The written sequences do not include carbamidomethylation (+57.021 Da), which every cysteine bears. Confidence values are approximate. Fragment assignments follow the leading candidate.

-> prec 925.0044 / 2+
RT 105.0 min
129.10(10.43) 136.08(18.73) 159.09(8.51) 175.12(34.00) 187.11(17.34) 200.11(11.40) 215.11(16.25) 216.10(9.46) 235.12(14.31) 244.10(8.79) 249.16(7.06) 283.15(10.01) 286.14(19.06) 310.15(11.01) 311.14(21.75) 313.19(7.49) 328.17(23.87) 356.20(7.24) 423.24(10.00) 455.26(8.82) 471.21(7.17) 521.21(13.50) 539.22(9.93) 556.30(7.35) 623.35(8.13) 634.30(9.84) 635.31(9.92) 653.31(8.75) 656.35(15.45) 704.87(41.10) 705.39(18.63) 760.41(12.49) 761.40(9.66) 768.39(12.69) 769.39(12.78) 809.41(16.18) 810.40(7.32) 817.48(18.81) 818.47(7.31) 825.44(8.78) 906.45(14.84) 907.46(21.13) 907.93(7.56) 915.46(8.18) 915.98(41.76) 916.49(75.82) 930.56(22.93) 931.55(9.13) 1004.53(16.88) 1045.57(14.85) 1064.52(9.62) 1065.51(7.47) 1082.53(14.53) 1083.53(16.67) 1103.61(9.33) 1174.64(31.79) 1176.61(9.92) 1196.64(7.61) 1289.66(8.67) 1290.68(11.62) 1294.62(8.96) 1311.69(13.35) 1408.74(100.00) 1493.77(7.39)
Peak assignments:
- y11, 1408.74
- precursor-NH3^2, 916.49
- precursor-H2O^2, 915.98
- y11^2, 704.87
- y1, 175.12
- y9, 1174.64
- b4, 328.17
- y7, 930.56
- b4-NH3, 311.14
- y6, 817.48
- y10^2, 656.35
- y8, 1045.57
- internal-PH, 235.12
- y10, 1311.69
- b2, 200.11
- b4-H2O, 310.15
- b5-H2O, 423.24
- y12^2, 761.40
- y14^2, 825.44
- Imm-W, 159.09
Likeliest peptide: QAGALPHEDLPFWLVR 0.99
PTMs: none
Elemental formula: C87H129N23O22
Mass error: +14.1 ppm
Bonds covered: 9 of 15
Measured neutral mass: 1847.994 Da
Order not shown by the fragments: Q1-A2, G3-A4, P11-V15

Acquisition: Sample from Homo sapiens. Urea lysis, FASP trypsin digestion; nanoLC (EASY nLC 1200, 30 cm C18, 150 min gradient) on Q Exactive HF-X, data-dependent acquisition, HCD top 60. Sample details: strain: HK-2; material: cells. Peptides were produced with trypsin as the protease. The fragmentation method was HCD.